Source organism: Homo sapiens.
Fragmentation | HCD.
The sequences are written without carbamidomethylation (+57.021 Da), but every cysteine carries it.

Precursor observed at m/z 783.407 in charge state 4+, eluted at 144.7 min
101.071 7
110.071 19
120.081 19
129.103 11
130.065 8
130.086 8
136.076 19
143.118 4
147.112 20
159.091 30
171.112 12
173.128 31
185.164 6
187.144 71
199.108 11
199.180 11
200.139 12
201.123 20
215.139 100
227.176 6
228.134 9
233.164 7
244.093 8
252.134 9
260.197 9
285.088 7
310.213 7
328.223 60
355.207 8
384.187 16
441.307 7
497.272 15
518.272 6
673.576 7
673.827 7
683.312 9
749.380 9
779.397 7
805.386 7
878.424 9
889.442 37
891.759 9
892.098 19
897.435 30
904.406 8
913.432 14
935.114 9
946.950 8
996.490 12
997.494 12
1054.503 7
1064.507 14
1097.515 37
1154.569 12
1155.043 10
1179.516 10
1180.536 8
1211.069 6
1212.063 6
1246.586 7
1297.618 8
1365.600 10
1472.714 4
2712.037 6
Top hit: TLLLPTANISDVDPAHAQHYQDVLYHAK
Conf.: near certain
PTMs: none; Chemical formula: C141H216N38O43; Monoisotopic mass: 3129.5883 Da; Bond coverage: 14 of 27; Species: Homo sapiens
Ion assignments:
- Imm-Q, 101.071
- Imm-H, 110.071
- y1-H2O, 129.103
- y1-NH3, 130.086
- Imm-Y, 136.076
- y1, 147.112
- int. PT-CO, 171.112
- a2, 187.144
- int. PT, 199.108
- int. LL-CO, 199.180
- y2-H2O, 200.139
- y2-NH3, 201.123
- b2, 215.139
- int. LL, 227.176
- int. NI, 228.134
- int. QD, 244.093
- b3-H2O, 310.213
- b3, 328.223
- y3, 355.207
- int. PTAN, 384.187
- b4, 441.307
- int. PTANI, 497.272
- y4, 518.272
- y13^2, 805.386
- y15^2, 889.442
- y24^3, 897.435
- y25^3, 935.114
- y16^2, 946.950
- y17^2, 996.490
- y19^2, 1097.515
- y21^2, 1211.069
- y22^2, 1246.586
- y12, 1472.714